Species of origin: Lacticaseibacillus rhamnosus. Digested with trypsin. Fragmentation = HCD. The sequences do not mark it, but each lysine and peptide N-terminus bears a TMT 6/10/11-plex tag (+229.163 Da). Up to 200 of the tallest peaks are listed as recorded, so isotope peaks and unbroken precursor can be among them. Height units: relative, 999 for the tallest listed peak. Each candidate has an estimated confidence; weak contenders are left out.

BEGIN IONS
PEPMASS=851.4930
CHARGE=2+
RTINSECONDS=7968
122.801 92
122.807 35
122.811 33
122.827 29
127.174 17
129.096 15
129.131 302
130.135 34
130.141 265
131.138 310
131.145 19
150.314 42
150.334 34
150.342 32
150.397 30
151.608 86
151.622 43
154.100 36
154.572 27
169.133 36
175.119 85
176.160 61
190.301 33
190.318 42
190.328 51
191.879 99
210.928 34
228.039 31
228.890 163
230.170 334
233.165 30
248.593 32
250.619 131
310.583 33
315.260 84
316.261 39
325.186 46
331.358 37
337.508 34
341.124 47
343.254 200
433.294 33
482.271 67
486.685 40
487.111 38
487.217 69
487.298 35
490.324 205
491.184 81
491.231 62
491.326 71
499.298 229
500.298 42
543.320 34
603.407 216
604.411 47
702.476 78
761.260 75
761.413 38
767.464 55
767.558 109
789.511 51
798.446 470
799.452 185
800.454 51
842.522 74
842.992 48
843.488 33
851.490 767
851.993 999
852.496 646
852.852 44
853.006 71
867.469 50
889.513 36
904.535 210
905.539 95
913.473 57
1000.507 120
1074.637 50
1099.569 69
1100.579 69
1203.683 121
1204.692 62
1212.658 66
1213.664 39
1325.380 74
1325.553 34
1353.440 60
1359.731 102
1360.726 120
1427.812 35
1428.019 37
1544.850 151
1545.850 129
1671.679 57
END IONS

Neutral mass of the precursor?
1700.971 Da; that is (m/z − 1.00728) times 2.

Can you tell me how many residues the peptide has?
A total of 13 residues.

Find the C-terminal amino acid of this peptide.
Arginine (R)

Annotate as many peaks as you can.
175.119 (y1), 499.298 (y4), 798.446 (y7), 913.473 (y8), 1000.507 (y9), 1099.569 (y10), 1212.658 (y11), 1359.731 (y12), 343.254 (b1), 490.324 (b2), 603.407 (b3), 702.476 (b4), 789.511 (b5), 904.535 (b6), 1074.637 (b8), 1203.683 (b9), 482.271 (y4-NH3), 315.260 (a1), 851.490 (parent++), 325.186 (int. PVQ), 230.170 (whole tag), 129.131 (tag reporter), 130.135 (tag reporter), 130.141 (tag reporter), 131.138 (tag reporter), 131.145 (tag reporter), 316.261 (a1 isotope), 491.326 (b2 isotope), 500.298 (y4 isotope), 604.411 (b3 isotope), 799.452 (y7 isotope), 800.454 (y7 2nd isotope), 851.993 (parent++ isotope), 852.496 (parent++ 2nd isotope), 905.539 (b6 isotope), 1100.579 (y10 isotope), 1204.692 (b9 isotope), 1213.664 (y11 isotope), 1360.726 (y12 isotope)

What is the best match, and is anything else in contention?
LFIVSN(deam)GIEPVQR
Confidence: 99%

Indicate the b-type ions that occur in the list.
b1, b2, b3, b4, b5, b6, b8 and b9.

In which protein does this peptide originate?
Noncanonical pyrimidine nucleotidase, YjjG family (CYJ91_10240, A0AAP8J0Y6), residues 115 to 127 (other genes whose proteins hold it: 3).

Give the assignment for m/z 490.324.
m/z 490.324 is due to b2, that is, the first 2 residues (LF), charge 1+.

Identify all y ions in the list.
y1, y4, y7, y8, y9, y10, y11 and y12.